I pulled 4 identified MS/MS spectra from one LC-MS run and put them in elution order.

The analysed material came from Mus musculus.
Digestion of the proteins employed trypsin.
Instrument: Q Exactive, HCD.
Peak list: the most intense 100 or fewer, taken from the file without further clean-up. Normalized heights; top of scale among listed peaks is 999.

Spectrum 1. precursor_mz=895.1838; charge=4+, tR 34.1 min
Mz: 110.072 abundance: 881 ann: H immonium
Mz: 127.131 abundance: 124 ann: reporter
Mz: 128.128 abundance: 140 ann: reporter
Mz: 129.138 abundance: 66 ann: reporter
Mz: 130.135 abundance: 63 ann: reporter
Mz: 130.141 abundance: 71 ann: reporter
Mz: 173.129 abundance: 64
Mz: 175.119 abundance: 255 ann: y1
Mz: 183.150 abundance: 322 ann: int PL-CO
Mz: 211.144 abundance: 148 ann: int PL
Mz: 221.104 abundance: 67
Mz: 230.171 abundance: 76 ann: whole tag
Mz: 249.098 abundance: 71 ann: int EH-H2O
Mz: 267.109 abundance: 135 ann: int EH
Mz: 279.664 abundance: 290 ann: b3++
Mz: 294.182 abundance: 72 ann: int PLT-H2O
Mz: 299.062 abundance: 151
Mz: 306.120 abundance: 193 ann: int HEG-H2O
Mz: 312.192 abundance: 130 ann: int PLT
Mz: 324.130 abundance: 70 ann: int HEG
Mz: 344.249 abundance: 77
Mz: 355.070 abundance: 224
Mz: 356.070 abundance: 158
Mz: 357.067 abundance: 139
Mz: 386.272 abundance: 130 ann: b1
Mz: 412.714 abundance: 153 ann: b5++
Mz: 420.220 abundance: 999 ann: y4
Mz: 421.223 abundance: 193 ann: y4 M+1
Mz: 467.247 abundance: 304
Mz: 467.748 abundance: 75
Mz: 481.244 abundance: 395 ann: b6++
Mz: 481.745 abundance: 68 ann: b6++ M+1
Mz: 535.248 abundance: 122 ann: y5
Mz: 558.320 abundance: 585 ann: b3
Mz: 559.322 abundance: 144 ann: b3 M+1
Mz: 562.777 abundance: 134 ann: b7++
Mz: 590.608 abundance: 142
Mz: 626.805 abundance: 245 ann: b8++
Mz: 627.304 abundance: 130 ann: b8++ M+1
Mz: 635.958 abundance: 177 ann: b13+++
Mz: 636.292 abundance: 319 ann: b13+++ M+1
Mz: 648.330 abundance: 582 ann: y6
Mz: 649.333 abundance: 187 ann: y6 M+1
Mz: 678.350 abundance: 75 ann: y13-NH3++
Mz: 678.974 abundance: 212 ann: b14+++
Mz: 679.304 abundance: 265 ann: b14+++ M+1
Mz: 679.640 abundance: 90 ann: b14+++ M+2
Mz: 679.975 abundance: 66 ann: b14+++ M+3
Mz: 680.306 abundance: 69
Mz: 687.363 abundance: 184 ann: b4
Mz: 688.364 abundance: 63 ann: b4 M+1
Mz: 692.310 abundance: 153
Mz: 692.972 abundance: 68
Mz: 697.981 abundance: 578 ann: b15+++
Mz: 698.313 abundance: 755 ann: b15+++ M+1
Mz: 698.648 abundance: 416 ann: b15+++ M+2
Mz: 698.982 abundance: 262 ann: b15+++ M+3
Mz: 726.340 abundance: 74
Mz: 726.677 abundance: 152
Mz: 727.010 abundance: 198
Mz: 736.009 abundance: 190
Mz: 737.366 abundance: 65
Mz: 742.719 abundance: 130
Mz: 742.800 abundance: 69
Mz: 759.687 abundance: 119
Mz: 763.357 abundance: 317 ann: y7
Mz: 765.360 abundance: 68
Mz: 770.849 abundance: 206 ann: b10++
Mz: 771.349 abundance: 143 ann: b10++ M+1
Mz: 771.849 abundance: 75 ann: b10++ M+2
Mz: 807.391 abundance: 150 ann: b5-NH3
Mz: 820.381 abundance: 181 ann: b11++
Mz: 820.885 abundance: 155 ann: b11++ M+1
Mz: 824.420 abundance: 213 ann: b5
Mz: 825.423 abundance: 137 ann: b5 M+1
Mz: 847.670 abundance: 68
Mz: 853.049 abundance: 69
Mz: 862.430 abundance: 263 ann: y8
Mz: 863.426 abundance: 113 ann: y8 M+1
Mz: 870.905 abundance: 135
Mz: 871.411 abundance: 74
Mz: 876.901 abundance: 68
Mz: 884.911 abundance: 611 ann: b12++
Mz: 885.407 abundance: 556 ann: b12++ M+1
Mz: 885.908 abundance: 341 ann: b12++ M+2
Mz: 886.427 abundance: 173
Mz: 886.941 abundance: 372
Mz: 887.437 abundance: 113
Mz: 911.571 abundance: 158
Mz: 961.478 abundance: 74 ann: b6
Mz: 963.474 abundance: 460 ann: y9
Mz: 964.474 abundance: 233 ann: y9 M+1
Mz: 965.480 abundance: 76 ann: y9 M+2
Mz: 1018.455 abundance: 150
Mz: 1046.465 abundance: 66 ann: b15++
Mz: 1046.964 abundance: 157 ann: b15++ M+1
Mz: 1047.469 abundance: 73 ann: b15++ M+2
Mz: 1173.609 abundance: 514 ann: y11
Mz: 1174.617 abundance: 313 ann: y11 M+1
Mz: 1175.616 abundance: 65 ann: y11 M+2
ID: (tmt)-RGDEHHYQC(cam)QVEHEGLAQPLTVDLDSSAR selected as M+1 (firm)
Explained intensity: 80%; Backbone bonds with an ion: 21 of 28; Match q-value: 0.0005; From protein: IgG receptor FcRn large subunit p51 (Fcgrt, Q61559); Species: Mus musculus; Order not shown by the fragments: G2-D3, C9-Q10, L16-Q18, P19-L20, S26-A28

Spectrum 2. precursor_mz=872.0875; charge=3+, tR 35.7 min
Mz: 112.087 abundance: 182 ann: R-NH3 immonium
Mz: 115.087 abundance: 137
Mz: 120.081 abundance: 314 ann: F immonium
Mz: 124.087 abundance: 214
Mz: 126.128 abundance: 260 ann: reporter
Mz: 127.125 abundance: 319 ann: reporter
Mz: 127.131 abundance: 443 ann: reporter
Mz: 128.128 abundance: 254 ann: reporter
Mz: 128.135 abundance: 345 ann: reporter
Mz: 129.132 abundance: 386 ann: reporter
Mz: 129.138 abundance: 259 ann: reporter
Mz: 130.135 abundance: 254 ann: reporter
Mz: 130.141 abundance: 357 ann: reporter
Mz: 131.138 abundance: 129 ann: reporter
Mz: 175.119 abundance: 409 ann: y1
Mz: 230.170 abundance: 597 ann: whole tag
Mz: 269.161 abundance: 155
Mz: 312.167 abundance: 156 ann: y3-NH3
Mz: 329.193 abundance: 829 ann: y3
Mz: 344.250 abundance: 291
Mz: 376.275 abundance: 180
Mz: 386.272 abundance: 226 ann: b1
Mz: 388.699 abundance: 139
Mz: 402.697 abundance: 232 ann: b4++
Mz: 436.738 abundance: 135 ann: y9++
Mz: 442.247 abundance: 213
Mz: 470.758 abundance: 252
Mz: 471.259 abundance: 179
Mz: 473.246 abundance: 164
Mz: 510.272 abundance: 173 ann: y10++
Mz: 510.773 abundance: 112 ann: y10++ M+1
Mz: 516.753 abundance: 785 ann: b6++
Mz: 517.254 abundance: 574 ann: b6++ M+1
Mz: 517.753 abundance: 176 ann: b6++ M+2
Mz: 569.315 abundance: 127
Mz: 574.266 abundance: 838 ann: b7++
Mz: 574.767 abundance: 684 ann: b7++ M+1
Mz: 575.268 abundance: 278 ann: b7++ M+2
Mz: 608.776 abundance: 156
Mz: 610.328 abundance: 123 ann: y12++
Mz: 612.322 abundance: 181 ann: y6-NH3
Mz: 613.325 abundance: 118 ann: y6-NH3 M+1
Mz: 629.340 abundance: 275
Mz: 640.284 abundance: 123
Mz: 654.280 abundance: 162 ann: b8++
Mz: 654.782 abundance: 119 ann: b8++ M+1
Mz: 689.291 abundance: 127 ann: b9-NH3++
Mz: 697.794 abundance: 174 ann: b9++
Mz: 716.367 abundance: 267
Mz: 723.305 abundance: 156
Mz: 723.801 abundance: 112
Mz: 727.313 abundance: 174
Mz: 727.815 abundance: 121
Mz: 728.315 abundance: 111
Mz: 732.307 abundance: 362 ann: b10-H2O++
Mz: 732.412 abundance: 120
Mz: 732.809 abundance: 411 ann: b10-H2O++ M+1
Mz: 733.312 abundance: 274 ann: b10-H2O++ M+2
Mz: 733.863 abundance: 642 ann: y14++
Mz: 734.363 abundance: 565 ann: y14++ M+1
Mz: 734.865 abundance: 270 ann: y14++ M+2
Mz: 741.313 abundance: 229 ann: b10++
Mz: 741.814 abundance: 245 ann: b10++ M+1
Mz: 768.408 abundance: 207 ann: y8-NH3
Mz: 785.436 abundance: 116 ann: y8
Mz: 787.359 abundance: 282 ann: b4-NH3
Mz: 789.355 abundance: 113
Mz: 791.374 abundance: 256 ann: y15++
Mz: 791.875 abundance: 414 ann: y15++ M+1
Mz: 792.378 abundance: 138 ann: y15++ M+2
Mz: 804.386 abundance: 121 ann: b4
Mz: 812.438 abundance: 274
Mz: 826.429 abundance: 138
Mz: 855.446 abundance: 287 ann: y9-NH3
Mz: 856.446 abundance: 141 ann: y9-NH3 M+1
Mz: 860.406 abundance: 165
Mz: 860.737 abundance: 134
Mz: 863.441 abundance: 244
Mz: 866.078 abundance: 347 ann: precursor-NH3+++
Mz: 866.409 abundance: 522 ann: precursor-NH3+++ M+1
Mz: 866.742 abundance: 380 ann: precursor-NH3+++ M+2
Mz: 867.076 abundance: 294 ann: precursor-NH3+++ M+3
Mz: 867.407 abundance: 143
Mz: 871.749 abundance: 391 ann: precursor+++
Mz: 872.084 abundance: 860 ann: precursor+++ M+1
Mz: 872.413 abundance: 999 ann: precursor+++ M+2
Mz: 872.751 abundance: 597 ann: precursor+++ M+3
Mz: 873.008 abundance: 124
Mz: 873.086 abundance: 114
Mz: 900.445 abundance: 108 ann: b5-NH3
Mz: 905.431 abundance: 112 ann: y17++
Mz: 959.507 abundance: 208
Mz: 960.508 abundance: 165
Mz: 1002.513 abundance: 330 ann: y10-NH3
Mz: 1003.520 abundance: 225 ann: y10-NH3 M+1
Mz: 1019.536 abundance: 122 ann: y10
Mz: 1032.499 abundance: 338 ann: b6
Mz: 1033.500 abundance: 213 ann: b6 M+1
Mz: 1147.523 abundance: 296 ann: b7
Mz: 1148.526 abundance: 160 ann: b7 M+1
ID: (tmt)-RC(cam)EELDDC(cam)SSIFSGVGSRPGR selected as M+1 (firm)
Explained intensity: 80%; Backbone bonds with an ion: 12 of 20; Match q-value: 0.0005; From protein: Unconventional myosin-XVIIIa (Myo18a, A0A4Y5WWJ7); Species: Mus musculus; Order not shown by the fragments: C2-E4, L5-D6, G14-R18, P19-G20

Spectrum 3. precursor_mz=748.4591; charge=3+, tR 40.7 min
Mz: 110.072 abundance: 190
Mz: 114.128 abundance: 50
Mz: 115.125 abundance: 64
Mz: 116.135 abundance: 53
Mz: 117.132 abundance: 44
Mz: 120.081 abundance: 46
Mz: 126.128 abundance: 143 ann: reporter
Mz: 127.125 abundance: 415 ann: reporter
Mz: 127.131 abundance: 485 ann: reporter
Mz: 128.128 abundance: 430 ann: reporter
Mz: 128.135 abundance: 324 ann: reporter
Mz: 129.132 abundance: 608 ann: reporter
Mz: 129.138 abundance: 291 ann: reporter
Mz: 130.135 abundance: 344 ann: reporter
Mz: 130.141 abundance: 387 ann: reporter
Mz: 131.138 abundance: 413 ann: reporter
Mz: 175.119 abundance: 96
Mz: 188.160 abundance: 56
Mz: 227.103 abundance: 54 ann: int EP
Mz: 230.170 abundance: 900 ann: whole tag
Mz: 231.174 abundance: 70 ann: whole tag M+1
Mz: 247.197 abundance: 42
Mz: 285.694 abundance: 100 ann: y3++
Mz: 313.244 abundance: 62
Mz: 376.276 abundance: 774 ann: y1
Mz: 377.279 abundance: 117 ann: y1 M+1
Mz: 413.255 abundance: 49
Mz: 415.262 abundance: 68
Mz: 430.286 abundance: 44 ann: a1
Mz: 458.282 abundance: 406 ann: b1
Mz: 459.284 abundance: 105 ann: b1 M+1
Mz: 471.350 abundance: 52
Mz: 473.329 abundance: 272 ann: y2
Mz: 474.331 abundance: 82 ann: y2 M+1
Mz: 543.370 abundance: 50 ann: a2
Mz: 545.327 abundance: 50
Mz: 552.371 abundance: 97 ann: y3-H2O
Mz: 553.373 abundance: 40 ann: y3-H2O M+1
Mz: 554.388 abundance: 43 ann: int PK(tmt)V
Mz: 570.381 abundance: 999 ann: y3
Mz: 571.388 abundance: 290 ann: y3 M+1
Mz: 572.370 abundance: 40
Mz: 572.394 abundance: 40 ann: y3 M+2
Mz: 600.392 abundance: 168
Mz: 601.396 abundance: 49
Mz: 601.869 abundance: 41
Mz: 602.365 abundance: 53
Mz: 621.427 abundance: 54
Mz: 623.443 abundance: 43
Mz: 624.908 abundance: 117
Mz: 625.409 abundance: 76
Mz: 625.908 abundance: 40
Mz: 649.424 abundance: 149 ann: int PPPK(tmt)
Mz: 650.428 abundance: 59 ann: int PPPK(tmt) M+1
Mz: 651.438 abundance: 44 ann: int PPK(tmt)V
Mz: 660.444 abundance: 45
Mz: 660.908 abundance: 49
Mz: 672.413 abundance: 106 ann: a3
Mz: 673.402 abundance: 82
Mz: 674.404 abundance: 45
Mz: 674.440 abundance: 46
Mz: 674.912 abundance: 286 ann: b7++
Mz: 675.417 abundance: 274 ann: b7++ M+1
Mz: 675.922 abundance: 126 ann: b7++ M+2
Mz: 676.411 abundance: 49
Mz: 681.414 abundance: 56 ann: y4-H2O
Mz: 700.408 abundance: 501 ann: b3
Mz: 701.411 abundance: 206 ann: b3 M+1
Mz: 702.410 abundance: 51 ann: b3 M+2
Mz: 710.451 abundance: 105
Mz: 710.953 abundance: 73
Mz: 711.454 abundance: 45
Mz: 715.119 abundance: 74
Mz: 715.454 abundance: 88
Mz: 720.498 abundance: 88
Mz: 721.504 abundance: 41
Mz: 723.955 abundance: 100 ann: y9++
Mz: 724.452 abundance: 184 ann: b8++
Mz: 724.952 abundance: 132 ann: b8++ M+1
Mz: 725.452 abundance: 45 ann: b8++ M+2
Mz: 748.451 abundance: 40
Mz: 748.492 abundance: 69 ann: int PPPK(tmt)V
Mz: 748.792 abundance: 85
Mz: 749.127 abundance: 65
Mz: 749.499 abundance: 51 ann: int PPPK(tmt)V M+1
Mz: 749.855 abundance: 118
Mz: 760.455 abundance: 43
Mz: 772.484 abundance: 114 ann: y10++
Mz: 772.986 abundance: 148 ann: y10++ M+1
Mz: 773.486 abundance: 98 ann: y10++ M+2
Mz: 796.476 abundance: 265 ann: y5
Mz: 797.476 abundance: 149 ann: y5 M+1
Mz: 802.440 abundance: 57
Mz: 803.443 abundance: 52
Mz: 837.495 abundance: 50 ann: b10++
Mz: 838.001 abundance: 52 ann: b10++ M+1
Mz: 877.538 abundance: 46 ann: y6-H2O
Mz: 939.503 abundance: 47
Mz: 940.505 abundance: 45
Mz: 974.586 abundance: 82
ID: (tmt)-K(succ)IEPPPK(tmt)VPEPPK(tmt) (good)
Precursor mass error: +0.4 ppm; Explained intensity: 79%; Backbone bonds with an ion: 8 of 12; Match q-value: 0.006; From protein: Titin (Ttn, A2ASS6); Species: Mus musculus; Order not shown by the fragments: I2-E3, P5-K7, P9-E10

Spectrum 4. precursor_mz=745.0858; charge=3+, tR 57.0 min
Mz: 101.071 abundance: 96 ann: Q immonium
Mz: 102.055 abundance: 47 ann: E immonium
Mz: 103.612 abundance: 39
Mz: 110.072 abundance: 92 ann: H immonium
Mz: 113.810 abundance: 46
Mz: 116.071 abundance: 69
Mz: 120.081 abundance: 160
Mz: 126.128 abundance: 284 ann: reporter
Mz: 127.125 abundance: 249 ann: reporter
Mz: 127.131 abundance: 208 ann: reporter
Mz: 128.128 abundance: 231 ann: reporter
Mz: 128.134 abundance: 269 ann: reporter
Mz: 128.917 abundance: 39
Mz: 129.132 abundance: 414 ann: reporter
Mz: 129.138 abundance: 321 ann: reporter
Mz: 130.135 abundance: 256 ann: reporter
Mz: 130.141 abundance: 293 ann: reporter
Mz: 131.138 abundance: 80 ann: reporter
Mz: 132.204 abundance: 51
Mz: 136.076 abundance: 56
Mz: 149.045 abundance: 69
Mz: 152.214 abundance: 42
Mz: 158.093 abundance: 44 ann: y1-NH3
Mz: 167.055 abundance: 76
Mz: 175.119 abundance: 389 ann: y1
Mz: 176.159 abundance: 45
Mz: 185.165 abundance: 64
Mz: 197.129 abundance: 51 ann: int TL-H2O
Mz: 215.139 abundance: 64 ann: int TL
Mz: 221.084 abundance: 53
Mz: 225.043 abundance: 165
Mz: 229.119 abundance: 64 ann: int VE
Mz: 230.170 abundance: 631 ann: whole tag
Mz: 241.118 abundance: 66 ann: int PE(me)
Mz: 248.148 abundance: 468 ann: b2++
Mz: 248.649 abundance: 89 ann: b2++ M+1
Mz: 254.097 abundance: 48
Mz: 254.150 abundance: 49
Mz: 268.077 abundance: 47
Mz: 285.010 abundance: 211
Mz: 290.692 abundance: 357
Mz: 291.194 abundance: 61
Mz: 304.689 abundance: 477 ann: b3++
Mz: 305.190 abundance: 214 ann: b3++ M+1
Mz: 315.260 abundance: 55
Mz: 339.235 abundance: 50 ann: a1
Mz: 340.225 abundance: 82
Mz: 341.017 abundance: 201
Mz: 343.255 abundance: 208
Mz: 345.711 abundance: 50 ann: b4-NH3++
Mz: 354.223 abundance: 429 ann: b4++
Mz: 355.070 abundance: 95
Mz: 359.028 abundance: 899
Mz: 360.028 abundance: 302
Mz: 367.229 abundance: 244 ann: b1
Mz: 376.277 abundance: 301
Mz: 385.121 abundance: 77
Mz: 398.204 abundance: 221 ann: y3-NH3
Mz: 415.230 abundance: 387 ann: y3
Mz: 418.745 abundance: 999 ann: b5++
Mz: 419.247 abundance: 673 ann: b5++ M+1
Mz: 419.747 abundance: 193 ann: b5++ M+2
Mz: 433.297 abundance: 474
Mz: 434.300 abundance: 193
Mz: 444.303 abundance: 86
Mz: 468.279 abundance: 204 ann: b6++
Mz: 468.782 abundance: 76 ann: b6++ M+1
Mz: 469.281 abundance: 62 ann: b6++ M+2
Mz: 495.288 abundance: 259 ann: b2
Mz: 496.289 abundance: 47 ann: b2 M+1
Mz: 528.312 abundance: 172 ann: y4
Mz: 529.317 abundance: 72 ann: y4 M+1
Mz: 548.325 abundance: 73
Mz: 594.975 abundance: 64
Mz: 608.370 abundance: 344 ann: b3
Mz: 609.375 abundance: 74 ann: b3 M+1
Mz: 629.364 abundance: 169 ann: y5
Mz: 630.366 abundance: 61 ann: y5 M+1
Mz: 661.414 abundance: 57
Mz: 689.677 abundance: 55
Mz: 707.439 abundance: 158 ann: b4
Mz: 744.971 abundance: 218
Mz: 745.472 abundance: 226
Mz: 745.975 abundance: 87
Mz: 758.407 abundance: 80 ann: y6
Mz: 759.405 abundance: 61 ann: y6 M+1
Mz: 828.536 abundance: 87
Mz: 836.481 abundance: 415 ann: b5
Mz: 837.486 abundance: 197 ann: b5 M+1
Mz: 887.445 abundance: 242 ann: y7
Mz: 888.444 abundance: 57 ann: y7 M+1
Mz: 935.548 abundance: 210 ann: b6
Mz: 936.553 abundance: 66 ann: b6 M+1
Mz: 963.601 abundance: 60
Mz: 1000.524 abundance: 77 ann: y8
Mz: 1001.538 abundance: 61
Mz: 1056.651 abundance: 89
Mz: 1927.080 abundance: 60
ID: (tmt)-HQLVEVIGQLEETLPE(me)R (good)
Precursor mass error: +1.7 ppm; Explained intensity: 67%; Backbone bonds with an ion: 13 of 16; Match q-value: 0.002; From protein: Synemin (Synm, Q70IV5); Species: Mus musculus; Order not shown by the fragments: I7-Q9, P15-E16